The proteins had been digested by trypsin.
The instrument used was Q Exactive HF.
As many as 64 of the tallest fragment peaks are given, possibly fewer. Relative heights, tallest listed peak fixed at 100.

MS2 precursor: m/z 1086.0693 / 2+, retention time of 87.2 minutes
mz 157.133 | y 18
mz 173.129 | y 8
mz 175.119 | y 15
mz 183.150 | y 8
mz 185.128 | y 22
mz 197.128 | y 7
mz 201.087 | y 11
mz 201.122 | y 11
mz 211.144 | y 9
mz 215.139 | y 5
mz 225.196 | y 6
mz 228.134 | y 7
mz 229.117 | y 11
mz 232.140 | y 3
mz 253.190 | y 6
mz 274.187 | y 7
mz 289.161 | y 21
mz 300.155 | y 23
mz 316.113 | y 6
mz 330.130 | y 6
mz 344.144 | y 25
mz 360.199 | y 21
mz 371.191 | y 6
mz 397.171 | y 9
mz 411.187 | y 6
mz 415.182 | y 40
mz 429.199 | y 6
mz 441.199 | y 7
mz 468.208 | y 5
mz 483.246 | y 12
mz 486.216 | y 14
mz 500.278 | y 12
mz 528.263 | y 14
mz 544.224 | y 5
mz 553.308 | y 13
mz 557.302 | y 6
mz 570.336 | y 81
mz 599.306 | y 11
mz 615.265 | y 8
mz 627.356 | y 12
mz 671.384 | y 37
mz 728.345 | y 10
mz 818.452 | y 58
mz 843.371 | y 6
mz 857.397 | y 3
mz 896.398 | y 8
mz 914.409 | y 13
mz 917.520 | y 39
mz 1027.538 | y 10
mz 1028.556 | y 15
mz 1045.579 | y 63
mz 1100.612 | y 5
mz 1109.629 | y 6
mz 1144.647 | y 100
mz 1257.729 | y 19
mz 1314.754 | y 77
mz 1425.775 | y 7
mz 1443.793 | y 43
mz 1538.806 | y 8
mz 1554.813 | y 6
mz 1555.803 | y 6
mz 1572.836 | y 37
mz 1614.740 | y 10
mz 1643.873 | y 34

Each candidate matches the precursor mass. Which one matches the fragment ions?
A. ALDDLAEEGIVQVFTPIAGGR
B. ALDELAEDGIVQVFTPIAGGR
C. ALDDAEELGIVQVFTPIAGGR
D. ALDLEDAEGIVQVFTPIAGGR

A; ALDDLAEEGIVQVFTPIAGGR. b and y ions matched: 22 for A, 17 for B, 19 for C and 18 for D.

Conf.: 99%
Peak assignments: 157.133: a2, 175.119: y1, 183.150: int. PI-CO, 185.128: b2, 201.087: int. AE, 201.122: int. LD-CO, 211.144: int. PI, 228.134: int. VQ, 229.117: int. LD, 232.140: y2, 289.161: y3, 300.155: b3, 316.113: int. EEG, 330.130: int. AEE, 344.144: int. LDD, 360.199: y4, 397.171: b4-H2O, 415.182: b4, 429.199: int. DLAE, 528.263: b5, 553.308: y6-NH3, 570.336: y6, 599.306: b6, 671.384: y7, 728.345: b7, 818.452: y8, 896.398: b9-H2O, 914.409: b9, 917.520: y9, 1028.556: y10-NH3, 1045.579: y10, 1144.647: y11, 1257.729: y12, 1314.754: y13, 1425.775: y14-H2O, 1443.793: y14, 1555.803: y15-NH3, 1572.836: y15, 1643.873: y16